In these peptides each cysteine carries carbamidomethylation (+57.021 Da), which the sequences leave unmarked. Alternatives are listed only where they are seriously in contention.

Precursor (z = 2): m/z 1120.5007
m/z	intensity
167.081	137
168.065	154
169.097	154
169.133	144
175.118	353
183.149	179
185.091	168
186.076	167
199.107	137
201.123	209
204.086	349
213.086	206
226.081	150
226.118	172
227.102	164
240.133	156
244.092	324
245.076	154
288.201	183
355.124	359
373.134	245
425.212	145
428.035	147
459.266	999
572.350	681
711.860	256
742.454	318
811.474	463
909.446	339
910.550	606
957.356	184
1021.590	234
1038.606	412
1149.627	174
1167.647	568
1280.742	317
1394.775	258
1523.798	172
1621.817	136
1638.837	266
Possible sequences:
1. ENEMDENLEQVS[Phospho]GIIGNLR [almost certain]
Mods: phosphorylation on S12 | Molecular formula: C88H147N26O38PS | Calculated monoisotopic mass: 2238.9828 Da | Error: +1.8 ppm | Matched intensity: 67% | Bonds covered: 8 of 18 | Observed mass: 2238.987 Da | Stretches of unproven order: E1-N2, M4-V11, G13-I14, G16-N17
Peak annotations:
y1 175.118
b2-H2O 226.081
b2 244.092
int(DE) 245.076
y2 288.201
b3-H2O 355.124
b3 373.134
y4 459.266
y5 572.350
y7 742.454
y8-H3PO4 811.474
y8 909.446
y9-H3PO4 910.550
b8-H2O 957.356
y10-H3PO4 1038.606
y11-H3PO4 1167.647
y12-H3PO4 1280.742
y13-H3PO4 1394.775
y14-H3PO4 1523.798
y15-H3PO4 1638.837

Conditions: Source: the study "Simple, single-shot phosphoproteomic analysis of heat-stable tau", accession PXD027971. Organisms in this study: Macaca mulatta and Rattus norvegicus. Recorded for this sample: material: dorsolateral prefrontal cortex; time: 28.6 years of age; age group: aged; extract: heat-stable fraction, TiO2 phosphopeptide enrichment. The protease here was trypsin. Acquired on Q Exactive.